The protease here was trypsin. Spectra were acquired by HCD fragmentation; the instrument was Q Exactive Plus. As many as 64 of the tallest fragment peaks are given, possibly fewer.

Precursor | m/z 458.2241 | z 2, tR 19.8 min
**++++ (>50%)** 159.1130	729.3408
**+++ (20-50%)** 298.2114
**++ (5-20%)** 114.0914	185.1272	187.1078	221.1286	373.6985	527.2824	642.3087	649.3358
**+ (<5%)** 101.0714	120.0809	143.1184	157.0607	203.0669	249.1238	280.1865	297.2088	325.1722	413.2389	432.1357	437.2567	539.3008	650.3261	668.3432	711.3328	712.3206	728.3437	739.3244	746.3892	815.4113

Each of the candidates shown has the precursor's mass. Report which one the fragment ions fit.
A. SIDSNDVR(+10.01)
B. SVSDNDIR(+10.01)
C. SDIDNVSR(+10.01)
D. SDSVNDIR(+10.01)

B.

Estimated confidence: very strong
Explained peaks: 159.1130 (a2) | 185.1272 (y1) | 187.1078 (b2) | 203.0669 (int SD) | 298.2114 (y2) | 413.2389 (y3) | 432.1357 (int SDND) | 527.2824 (y4) | 642.3087 (y5) | 711.3328 (y6-18) | 712.3206 (y6-17) | 729.3408 (y6)